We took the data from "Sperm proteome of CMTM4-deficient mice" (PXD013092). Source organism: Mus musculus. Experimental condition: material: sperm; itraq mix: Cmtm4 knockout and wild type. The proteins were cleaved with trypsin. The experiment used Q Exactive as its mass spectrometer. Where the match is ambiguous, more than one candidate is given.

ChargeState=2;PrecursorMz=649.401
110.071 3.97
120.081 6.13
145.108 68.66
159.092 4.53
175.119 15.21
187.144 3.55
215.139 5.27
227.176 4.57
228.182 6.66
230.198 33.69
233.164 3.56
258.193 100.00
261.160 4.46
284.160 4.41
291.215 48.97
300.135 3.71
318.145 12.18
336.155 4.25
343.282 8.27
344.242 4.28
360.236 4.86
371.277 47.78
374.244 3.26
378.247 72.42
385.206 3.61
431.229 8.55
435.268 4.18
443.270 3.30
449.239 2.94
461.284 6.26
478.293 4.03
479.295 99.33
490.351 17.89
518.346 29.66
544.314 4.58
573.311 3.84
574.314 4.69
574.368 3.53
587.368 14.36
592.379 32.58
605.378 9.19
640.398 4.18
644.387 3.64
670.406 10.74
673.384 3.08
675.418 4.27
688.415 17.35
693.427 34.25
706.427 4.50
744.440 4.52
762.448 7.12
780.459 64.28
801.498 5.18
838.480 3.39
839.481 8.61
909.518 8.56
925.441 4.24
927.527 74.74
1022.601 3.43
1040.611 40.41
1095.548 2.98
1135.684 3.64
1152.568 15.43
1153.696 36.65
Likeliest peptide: [+144.1021]-LIFSTITSK[+144.1021]
Conf.: 0.99
Modified residues: an iTRAQ 4-plex tag on the N-terminus and an iTRAQ 4-plex tag on K9
Formula: C55[13C]6H104N12[15N]2O16
Share of listed intensity explained: 83%
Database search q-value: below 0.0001
Measured neutral mass: 1296.787 Da
Fragment annotation: b1 (258.193), y3 (479.295), y7 (927.527), y2 (378.247), whole tag (145.108), y6 (780.459), y1 (291.215), b2 (371.277), y8 (1040.611), y5 (693.427), a1 (230.198), y4 (592.379), b3 (518.346), a3 (490.351), b5-H2O (688.415), b4-H2O (587.368), internal FST-H2O (318.145), b4 (605.378), y7-H2O (909.518), a2 (343.282), y6-H2O (762.448), y3-H2O (461.284), Imm-F (120.081), internal TI (215.139), b6-H2O (801.498), y2-H2O (360.236), b5 (706.427), internal IF (261.160), y5-H2O (675.418), internal FST (336.155), parent-H2O 2+ (640.398), internal IF-CO (233.164), internal TI-CO (187.144), y4-H2O (574.368), y8-H2O (1022.601), internal IFST (449.239)